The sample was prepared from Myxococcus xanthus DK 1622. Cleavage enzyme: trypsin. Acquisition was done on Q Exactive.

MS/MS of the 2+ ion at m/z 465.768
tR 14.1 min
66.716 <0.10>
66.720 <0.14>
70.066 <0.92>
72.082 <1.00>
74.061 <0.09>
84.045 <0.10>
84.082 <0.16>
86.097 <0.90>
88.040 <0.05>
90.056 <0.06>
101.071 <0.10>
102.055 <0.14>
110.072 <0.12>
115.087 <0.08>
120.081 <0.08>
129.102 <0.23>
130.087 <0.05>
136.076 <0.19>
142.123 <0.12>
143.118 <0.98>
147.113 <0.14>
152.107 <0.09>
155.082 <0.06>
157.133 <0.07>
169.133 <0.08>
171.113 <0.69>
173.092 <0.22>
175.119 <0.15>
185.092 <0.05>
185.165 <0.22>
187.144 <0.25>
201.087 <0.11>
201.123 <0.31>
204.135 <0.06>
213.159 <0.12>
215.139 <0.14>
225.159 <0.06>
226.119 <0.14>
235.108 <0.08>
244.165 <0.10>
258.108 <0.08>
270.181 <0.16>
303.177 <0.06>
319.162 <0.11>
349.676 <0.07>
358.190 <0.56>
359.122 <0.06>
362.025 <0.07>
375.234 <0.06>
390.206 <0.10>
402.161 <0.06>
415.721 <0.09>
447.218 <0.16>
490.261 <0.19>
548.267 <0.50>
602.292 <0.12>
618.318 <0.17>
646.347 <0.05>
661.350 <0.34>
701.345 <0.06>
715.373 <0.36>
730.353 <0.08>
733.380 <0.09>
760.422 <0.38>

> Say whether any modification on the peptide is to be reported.
No, none to report.

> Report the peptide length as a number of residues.
10 residues.

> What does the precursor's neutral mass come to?
929.521 Da = 2 × (m/z − 1.00728).

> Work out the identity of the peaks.
72.082 imm(V); 74.061 imm(T); 84.082 imm(K-NH3); 86.097 imm(L/I); 88.040 imm(D); 129.102 y1-H2O; 130.087 y1-NH3; 143.118 a2; 147.113 y1; 171.113 b2; 185.165 internal-VI-CO; 187.144 internal-IT-CO; 213.159 internal-VI; 215.139 internal-IT; 270.181 b3; 319.162 y3; 447.218 y5; 548.267 y6; 661.350 y7; 760.422 y8

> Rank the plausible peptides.
1. AVVITGAGDK, probability 99%

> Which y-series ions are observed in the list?
y1, y3, y5, y6, y7 and y8.

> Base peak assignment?
m/z 72.082 is assigned as imm(V), that is, the immonium ion of valine.